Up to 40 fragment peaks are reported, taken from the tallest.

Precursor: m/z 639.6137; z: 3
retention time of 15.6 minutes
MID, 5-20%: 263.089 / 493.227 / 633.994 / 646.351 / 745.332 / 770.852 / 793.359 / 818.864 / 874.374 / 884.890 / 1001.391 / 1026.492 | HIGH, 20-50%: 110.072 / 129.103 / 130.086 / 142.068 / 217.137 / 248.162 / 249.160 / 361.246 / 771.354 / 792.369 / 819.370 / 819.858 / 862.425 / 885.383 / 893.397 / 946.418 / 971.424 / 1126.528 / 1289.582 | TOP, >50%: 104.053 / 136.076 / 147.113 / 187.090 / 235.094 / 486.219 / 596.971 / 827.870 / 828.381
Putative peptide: MMNGGHYTYSEN(+0.98)RVEK (99%)
PTMs: deamidation on N12; Molecular formula: C80H121N23O28S2; Bond coverage: 7 of 15; Measured neutral mass: 1915.819 Da; Order not shown by the fragments: G4-Y7, T8-Y9, S10-E11, N12-E15
Peak identities: {"Imm-M": 104.053, "Imm-H": 110.072, "y1-H2O": 129.103, "y1-NH3": 130.086, "Imm-Y": 136.076, "y1": 147.113, "a2": 235.094, "b2": 263.089, "y5": 646.351, "y13++": 770.852, "y14-H2O++": 818.864, "y14-NH3++": 819.370, "y14++": 827.870, "y7": 862.425, "y15-NH3++": 884.890, "y15++": 893.397, "y9": 1126.528}

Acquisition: Organism(s): Homo sapiens. Sample details: method: Q Exactive, LC-MS/MS. Cleaved with trypsin. Fragmentation technique: HCD.